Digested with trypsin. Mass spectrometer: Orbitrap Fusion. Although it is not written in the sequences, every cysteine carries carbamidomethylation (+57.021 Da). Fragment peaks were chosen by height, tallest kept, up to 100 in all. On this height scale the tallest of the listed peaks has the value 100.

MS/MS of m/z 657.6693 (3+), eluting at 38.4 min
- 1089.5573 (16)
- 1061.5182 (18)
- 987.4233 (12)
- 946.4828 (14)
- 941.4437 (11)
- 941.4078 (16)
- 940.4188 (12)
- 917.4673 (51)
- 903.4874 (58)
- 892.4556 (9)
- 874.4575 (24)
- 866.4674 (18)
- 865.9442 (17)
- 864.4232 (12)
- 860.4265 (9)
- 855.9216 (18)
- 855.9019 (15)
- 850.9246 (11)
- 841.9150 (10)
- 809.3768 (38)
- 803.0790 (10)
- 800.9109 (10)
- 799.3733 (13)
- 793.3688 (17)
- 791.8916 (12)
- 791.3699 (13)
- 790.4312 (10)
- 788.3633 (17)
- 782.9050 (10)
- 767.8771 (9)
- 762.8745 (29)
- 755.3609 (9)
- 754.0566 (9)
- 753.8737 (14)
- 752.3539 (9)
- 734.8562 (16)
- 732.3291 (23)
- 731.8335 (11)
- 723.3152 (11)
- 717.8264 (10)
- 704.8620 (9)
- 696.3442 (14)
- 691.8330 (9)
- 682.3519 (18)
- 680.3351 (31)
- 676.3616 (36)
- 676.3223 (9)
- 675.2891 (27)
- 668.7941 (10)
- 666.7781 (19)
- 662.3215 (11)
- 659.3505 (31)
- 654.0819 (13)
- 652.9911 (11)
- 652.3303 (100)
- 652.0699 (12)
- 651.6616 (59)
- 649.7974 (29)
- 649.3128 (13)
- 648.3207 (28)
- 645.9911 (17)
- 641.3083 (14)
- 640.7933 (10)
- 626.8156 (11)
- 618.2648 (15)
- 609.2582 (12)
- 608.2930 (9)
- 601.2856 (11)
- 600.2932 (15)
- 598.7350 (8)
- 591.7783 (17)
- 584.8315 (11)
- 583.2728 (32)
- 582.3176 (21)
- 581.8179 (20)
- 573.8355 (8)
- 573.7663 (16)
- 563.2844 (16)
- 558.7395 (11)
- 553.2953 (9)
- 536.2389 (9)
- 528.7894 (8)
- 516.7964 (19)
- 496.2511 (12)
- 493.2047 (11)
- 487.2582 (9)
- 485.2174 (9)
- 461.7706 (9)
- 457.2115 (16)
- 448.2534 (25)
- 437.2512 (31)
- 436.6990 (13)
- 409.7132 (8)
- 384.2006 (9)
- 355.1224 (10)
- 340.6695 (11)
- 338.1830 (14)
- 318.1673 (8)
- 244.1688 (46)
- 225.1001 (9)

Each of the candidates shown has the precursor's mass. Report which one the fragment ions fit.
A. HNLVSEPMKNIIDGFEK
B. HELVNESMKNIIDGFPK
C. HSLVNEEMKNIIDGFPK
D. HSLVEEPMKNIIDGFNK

Selected: C, HSLVNEEMKNIIDGFPK. For the b and y ions, the match counts are 3 for A, 13 for B, 19 for C and 7 for D.

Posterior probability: 0.99
Peak annotations:
ion	m/z
y2+ +PK	244.1688
y4+ +GF	448.2534
y5+ +D	563.2844
y6+ +I	676.3616
y8+ +NI	903.4874
y10++ +MK	581.8179
y13++ +NEE	767.8771
y16++ +SLV	917.4673
b2+ +HS	225.1001
b3+ +L	338.1830
b4+ +V	437.2512
b6+ +NE	680.3351
b6++	340.6695
b7+ +E	809.3768
b8+ +M	940.4188
b10++ +KN	591.7783
b11++ +I	648.3207
b12++ +I	704.8620
b15++ +DGF	864.4232
y6-NH3+	659.3505
b6-H2O+	662.3215
b7-H2O+	791.3699
b10-NH3++	583.2728
b12-NH3++	696.3442
b13-NH3++	753.8737
b15-NH3++	855.9019
parent-H2O+++	651.6616
y10++ isotope	582.3176